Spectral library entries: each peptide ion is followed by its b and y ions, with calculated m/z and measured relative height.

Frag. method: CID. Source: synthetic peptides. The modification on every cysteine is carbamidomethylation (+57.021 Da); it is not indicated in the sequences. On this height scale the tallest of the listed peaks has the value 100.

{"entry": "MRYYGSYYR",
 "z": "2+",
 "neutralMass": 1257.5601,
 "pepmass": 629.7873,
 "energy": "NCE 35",
 "x": [288.149, 323.153, 338.182, 379.668, 451.212, 461.200, 501.246, 542.732, 564.267, 588.278, 614.276, 645.299, 671.297, 758.329, 808.362, 921.392, 971.426, 1084.456, 1127.527],
 "intensity": [24, 1, 5, 1, 3, 1, 5, 1, 10, 9, 13, 45, 3, 15, 46, 46, 100, 45, 1],
 "label": ["b2", "y5 2+", "y2", "b6 2+", "b3", "b7 2+", "y3", "b8 2+", "y8 2+", "y4", "b4", "y5", "b5", "b6", "y6", "b7", "y7", "b8", "y8"]}

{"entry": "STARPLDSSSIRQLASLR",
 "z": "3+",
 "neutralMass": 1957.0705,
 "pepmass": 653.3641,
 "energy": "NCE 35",
 "x": [188.121, 189.087, 257.143, 260.124, 280.182, 288.203, 313.685, 344.211, 371.198, 375.235, 414.714, 416.225, 422.262, 446.272, 458.230, 478.804, 501.746, 513.278, 522.320, 558.288, 559.356, 565.836, 609.352, 626.362, 636.339, 666.865, 687.415, 700.368, 723.407, 741.389, 771.934, 792.429, 828.421, 835.945, 843.516, 849.984, 885.503, 892.487, 915.453, 956.600, 1002.485, 1043.632, 1115.569, 1332.723, 1583.850],
 "intensity": [1, 1, 1, 1, 1, 1, 1, 1, 1, 2, 2, 5, 1, 5, 1, 2, 2, 1, 3, 2, 4, 3, 100, 7, 13, 2, 8, 2, 2, 39, 37, 10, 4, 10, 3, 5, 2, 13, 4, 1, 2, 1, 1, 1, 1],
 "label": ["y3 2+", "b2", "b5 2+", "b3", "y5 2+", "y2", "b6 2+", "y6 2+", "b7 2+", "y3", "b8 2+", "b4", "y7 2+", "y4", "b9 2+", "y8 2+", "b10 2+", "b5", "y9 2+", "b11 2+", "y5", "y10 2+", "y11 2+", "b6", "b12 2+", "y12 2+", "y6", "b13 2+", "y13 2+", "b7", "y14 2+", "b15 2+", "b8", "b16 2+", "y7", "y15 2+", "y16 2+", "b17 2+", "b9", "y8", "b10", "y9", "b11", "y12", "b15"]}

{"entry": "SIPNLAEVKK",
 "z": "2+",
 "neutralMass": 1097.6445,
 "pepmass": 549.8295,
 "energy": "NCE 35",
 "x": [201.123, 275.208, 298.176, 344.224, 374.276, 401.245, 412.219, 449.771, 503.319, 506.314, 525.303, 574.356, 596.340, 687.440, 725.383, 801.483, 824.451, 898.536, 952.546],
 "intensity": [2, 1, 1, 1, 1, 1, 1, 100, 1, 1, 1, 1, 1, 1, 1, 1, 1, 17, 1],
 "label": ["b2", "y2", "b3", "y6 2+", "y3", "y7 2+", "b4", "y8 2+", "y4", "y9 2+", "b5", "y5", "b6", "y6", "b7", "y7", "b8", "y8", "b9"]}

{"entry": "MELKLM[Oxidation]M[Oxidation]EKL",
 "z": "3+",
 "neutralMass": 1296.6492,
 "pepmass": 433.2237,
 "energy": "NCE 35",
 "x": [132.102, 195.123, 251.638, 260.197, 261.090, 268.641, 308.180, 342.159, 374.174, 381.698, 389.239, 455.216, 462.748, 519.290, 519.737, 536.275, 583.785, 583.812, 615.353, 683.310, 762.389, 796.394, 909.424, 924.489, 1037.573, 1038.467],
 "intensity": [1, 1, 1, 2, 11, 1, 1, 1, 2, 44, 3, 3, 6, 100, 100, 1, 43, 43, 1, 1, 1, 1, 1, 1, 1, 1],
 "label": ["y1", "y3 2+", "b4 2+", "y2", "b2", "y4 2+", "b5 2+", "y5 2+", "b3", "b6 2+", "y3", "b7 2+", "y7 2+", "y8 2+", "b8 2+", "y4", "b9 2+", "y9 2+", "b5", "y5", "b6", "y6", "b7", "y7", "y8", "b8"]}

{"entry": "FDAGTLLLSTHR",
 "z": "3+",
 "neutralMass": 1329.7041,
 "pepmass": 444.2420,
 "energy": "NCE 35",
 "x": [156.593, 175.119, 207.116, 250.632, 263.103, 307.174, 312.178, 334.140, 363.716, 391.161, 413.226, 420.259, 470.782, 492.209, 499.293, 500.258, 534.812, 578.803, 592.325, 605.293, 613.342, 718.377, 726.426, 831.461, 839.510, 918.493, 997.579],
 "intensity": [1, 1, 1, 1, 29, 3, 1, 4, 2, 1, 3, 4, 3, 1, 23, 11, 100, 1, 50, 3, 5, 4, 1, 1, 1, 1, 1],
 "label": ["y2 2+", "y1", "y3 2+", "y4 2+", "b2", "y5 2+", "y2", "b3", "y6 2+", "b4", "y3", "y7 2+", "y8 2+", "b5", "y9 2+", "y4", "y10 2+", "b11 2+", "y11 2+", "b6", "y5", "b7", "y6", "b8", "y7", "b9", "y9"]}

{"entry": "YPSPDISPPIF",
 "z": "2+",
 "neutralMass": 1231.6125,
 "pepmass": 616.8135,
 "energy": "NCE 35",
 "x": [261.123, 279.170, 348.155, 376.223, 445.208, 473.276, 560.235, 560.308, 673.319, 673.392, 760.351, 857.404, 885.472, 954.457, 972.504, 1067.541],
 "intensity": [2, 6, 2, 4, 3, 59, 84, 84, 100, 100, 58, 8, 2, 4, 1, 88],
 "label": ["b2", "y2", "b3", "y3", "b4", "y4", "b5", "y5", "b6", "y6", "b7", "b8", "y8", "b9", "y9", "b10"]}

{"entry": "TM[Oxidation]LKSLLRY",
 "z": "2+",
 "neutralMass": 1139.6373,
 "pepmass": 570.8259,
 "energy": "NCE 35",
 "x": [182.081, 249.090, 326.195, 338.182, 362.174, 390.242, 402.238, 446.784, 451.266, 480.289, 490.269, 520.302, 564.350, 577.301, 651.382, 690.385, 779.477, 803.470, 892.561, 959.571],
 "intensity": [9, 34, 1, 14, 21, 37, 1, 14, 17, 59, 5, 12, 15, 1, 100, 3, 40, 7, 59, 11],
 "label": ["y1", "b2", "y5 2+", "y2", "b3", "y6 2+", "b7 2+", "y7 2+", "y3", "b8 2+", "b4", "y8 2+", "y4", "b5", "y5", "b6", "y6", "b7", "y7", "b8"]}

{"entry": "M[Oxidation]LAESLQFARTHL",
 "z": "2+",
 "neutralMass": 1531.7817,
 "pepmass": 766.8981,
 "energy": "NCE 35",
 "x": [261.127, 269.161, 332.164, 370.208, 461.206, 493.283, 526.310, 536.799, 548.238, 582.298, 597.347, 601.320, 632.821, 636.838, 661.323, 693.380, 701.351, 744.415, 789.381, 872.474, 936.450, 985.558, 1007.487, 1072.590, 1163.588, 1201.632, 1264.635, 1272.670, 1385.754, 1401.694],
 "intensity": [12, 6, 11, 11, 11, 1, 36, 5, 6, 3, 35, 11, 5, 22, 8, 8, 100, 68, 8, 50, 7, 20, 7, 37, 25, 29, 26, 18, 1, 1],
 "label": ["b2", "y2", "b3", "y3", "b4", "y8 2+", "y4", "y9 2+", "b5", "b10 2+", "y5", "y10 2+", "b11 2+", "y11 2+", "b6", "y12 2+", "b12 2+", "y6", "b7", "y7", "b8", "y8", "b9", "y9", "b10", "y10", "b11", "y11", "y12", "b12"]}

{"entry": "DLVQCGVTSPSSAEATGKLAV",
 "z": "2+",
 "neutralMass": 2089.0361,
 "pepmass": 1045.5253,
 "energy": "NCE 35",
 "x": [302.207, 328.187, 430.302, 456.245, 487.324, 517.280, 588.372, 609.322, 616.276, 659.409, 673.297, 709.380, 772.366, 788.451, 817.906, 859.488, 873.413, 881.936, 894.925, 931.470, 946.520, 951.467, 960.445, 986.986, 1033.552, 1057.498, 1130.605, 1144.530, 1217.637, 1231.562, 1302.599, 1318.685, 1417.753, 1431.642, 1474.775, 1502.679, 1603.727, 1634.805, 1660.748, 1762.864, 1788.843, 1861.932, 1901.927],
 "intensity": [1, 2, 2, 2, 11, 1, 10, 1, 8, 12, 4, 1, 30, 13, 4, 8, 41, 39, 3, 19, 11, 43, 33, 100, 2, 1, 92, 4, 62, 3, 7, 60, 5, 11, 17, 11, 11, 12, 2, 2, 3, 1, 1],
 "label": ["y3", "b3", "y4", "b4", "y5", "y11 2+", "y6", "y13 2+", "b5", "y7", "b6", "y15 2+", "b7", "y8", "y17 2+", "y9", "b8", "y18 2+", "b18 2+", "y19 2+", "y10", "b19 2+", "b9", "b20 2+", "y11", "b10", "y12", "b11", "y13", "b12", "b13", "y14", "y15", "b14", "y16", "b15", "b16", "y17", "b17", "y18", "b18", "y19", "b19"]}